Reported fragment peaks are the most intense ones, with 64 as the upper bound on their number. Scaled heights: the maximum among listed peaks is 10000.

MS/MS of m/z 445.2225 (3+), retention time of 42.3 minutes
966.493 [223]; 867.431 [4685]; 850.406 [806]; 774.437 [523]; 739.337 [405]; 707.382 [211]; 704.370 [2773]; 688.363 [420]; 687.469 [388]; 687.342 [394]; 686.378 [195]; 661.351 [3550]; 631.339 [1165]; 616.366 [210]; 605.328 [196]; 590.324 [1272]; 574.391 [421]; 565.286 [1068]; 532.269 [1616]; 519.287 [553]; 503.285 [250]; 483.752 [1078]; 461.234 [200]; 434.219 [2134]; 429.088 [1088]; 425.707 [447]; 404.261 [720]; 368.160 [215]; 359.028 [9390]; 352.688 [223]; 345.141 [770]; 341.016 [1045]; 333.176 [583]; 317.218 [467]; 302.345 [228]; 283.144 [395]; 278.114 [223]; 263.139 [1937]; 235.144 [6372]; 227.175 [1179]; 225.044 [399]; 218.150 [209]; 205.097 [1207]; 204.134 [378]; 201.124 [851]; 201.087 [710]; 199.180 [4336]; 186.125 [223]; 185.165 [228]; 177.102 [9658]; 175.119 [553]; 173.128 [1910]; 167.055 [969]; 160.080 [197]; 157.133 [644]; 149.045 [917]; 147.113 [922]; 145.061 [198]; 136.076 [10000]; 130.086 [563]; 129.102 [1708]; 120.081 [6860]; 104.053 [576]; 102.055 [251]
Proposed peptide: GFYVYNADRTK
Certainty: firm
Monoisotopic mass: 1332.6463 Da; Mass error: -0.4 ppm; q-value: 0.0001; Measured neutral mass: 1332.646 Da; Stretches of unproven order: G1-F2, R9-T10
Peak assignments:
- 120.08: immonium F
- 129.10: y(1)-H2O
- 130.09: y(1)-NH3
- 136.08: immonium Y
- 147.11: y(1)
- 177.10: a(2)
- 205.10: b(2)
- 235.14: internal-YV-CO
- 263.14: internal-YV
- 278.11: internal-YN
- 352.69: y(6)^2
- 368.16: b(3)
- 404.26: y(3)
- 425.71: y(7)-NH3^2
- 434.22: y(7)^2
- 483.75: y(8)^2
- 519.29: y(4)
- 565.29: y(9)^2
- 590.32: y(5)
- 687.34: y(6)-NH3
- 704.37: y(6)
- 850.41: y(7)-NH3
- 867.43: y(7)
- 966.49: y(8)

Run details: Digestion enzyme: trypsin.